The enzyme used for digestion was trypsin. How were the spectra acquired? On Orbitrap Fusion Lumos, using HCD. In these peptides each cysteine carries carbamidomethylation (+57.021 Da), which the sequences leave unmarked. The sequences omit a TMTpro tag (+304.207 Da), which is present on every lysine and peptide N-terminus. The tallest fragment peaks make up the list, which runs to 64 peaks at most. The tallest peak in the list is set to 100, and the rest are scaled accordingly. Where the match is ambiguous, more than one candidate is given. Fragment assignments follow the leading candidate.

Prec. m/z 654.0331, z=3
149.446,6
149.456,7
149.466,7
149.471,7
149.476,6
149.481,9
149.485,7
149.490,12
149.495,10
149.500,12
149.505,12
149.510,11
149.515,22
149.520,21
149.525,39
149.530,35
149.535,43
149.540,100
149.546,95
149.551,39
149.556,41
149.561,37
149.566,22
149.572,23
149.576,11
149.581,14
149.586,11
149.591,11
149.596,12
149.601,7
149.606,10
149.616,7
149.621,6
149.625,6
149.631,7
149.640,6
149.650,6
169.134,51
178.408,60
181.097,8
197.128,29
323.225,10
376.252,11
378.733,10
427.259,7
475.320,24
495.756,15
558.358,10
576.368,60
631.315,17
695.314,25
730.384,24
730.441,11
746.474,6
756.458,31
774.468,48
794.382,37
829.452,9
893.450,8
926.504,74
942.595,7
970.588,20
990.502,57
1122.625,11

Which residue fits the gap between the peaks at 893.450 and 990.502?
Gap: 97.052 | Match: proline (P) | Residue mass: 97.053

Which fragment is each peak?
y9-CH4SO: 926.504
b3: 576.368
y9: 990.502
b5: 774.468
y7: 794.382
b5-H2O: 756.458
y6: 695.314
y7-CH4SO: 730.384
b2: 475.320
b7: 970.588
y6-CH4SO: 631.315
y9^2: 495.756
b1: 376.252
y11-CH4SO: 1122.625
b3-H2O: 558.358
y8-CH4SO: 829.452
y8: 893.450
a7: 942.595
a5: 746.474

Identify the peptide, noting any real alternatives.
AVTPTPVPVVGSQM(ox)TR (prob. 0.99)

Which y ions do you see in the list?
y6, y7, y8 and y9.

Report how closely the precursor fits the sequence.
The deviation from the calculated m/z of 654.0334 is -0.5 ppm.

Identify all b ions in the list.
b1, b2, b3, b5 and b7.

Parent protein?
Splicing factor U2AF 65 kDa subunit (U2AF2, P26368), residues 131 to 146.